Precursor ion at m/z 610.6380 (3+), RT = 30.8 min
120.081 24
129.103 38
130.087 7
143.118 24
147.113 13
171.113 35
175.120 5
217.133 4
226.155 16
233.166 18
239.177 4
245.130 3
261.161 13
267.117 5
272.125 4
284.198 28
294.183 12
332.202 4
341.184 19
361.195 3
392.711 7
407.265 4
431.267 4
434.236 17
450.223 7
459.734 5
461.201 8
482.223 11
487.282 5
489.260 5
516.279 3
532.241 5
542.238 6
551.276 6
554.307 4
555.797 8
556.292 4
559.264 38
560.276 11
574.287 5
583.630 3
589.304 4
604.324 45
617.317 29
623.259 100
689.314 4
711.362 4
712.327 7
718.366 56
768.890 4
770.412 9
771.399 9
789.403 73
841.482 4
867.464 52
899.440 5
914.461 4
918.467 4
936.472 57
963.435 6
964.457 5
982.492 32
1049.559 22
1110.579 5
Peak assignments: 147.113 [y_1]; 294.183 [y_2]; 407.265 [y_3]; 770.412 [y_6]; 867.464 [y_7]; 434.236 [y_7^2]; 982.492 [y_8]; 1110.579 [y_9]; 555.797 [y_9^2]; 604.324 [y_10^2]; 623.259 [b_5]; 963.435 [b_8]; 482.223 [b_8^2]; 712.327 [b_12^2]; 129.103 [y_1-H2O]; 130.087 [y_1-NH3]; 559.264 [b_5-CH4SO]; 899.440 [b_8-CH4SO]; 267.117 [a_2]; 589.304 [precursor-CH4SO^3]; 341.184 [int DPK]; 574.287 [int PFSEI]; 120.081 [Imm-F]
Candidates, best first:
#1 M(+15.99)FGRDPKDPFSEIFK (prob. 99%)
Mods: oxidation on M1
Mass error: +5.7 ppm
Matched intensity: 47%
Further peaks fit a co-eluting peptide: AVLFATGAQWR, 2+, precursor 610.33. Ions: 171.113 [b_2]; 175.120 [y_1]; 284.198 [b_3]; 431.267 [b_4]; 489.260 [y_3]; 617.317 [y_5]; 718.366 [y_6]; 789.403 [y_7]; 936.472 [y_8]; 1049.559 [y_9]

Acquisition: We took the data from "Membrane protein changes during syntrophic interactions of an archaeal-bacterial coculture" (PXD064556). Species listed for the study: Nitratidesulfovibrio vulgaris str. Hildenborough and Methanococcus maripaludis S2. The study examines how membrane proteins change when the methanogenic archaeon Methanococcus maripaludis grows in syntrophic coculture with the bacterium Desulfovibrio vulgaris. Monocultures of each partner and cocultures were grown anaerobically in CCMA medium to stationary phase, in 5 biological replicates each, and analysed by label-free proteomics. Sample conditions: material: whole cells; medium: CCMA medium, anaerobic, 37 °C; time: stationary phase. The protease used was trypsin. Fragmentation was carried out by HCD, with Orbitrap Exploris 480 as the instrument.